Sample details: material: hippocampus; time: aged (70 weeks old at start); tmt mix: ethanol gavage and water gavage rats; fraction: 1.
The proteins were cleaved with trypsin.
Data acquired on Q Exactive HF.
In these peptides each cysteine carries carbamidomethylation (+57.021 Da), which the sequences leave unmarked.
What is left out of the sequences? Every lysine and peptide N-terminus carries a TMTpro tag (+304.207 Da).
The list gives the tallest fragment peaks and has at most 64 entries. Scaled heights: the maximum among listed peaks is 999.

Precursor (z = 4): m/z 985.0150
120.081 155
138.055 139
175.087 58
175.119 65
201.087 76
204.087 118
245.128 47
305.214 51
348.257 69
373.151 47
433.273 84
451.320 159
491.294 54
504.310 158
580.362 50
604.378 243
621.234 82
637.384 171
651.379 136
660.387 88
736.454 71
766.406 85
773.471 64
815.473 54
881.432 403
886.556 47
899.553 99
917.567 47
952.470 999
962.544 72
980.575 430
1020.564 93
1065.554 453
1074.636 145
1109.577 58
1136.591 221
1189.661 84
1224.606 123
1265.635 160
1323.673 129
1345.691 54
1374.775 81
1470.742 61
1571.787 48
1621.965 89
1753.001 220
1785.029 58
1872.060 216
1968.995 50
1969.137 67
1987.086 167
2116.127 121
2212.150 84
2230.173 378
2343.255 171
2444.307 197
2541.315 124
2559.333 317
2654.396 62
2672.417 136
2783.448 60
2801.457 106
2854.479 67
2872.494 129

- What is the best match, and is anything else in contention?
  QAFDDAIAELDTLNEDSYKDSTLIMQLLR (confidence 99%)

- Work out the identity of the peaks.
  952.47 -> b6, 1065.55 -> b7, 881.43 -> b5, 2230.17 -> y16, 2559.33 -> y19, 1136.59 -> b8, 1872.06 -> y13, 2444.31 -> y18, 2343.26 -> y17, 1987.09 -> y14, 1265.64 -> b9, 504.31 -> b2, 120.08 -> Imm-F, 1074.64 -> y9, 2672.42 -> y20, 651.38 -> b3, 2872.49 -> y22, 2541.32 -> y19-H2O, 2116.13 -> y15, 2801.46 -> y21, 1621.97 -> y11, 660.39 -> y5, 766.41 -> b4, 1189.66 -> y10, 433.27 -> b1, 2212.15 -> y16-H2O, 201.09 -> int AE, 2854.48 -> y22-H2O, 175.12 -> y1, 773.47 -> y6, 2654.40 -> y20-H2O, 2783.45 -> y21-H2O, 1785.03 -> y12, 305.21 -> cleaved tag, 886.56 -> y7

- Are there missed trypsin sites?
  Cleavage was missed after K19, for a total of 1.

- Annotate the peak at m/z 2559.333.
  Peak m/z 2559.333 -> y19: the last 19 residues (DTLNEDSYKDSTLIMQLLR), charge 1+.

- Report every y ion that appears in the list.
  y1, y5, y6, y7, y9, y10, y11, y12, y13, y14, y15, y16, y17, y18, y19, y20, y21 and y22.

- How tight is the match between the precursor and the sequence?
  m/z calculated: 985.0154. Resulting error: -0.4 ppm.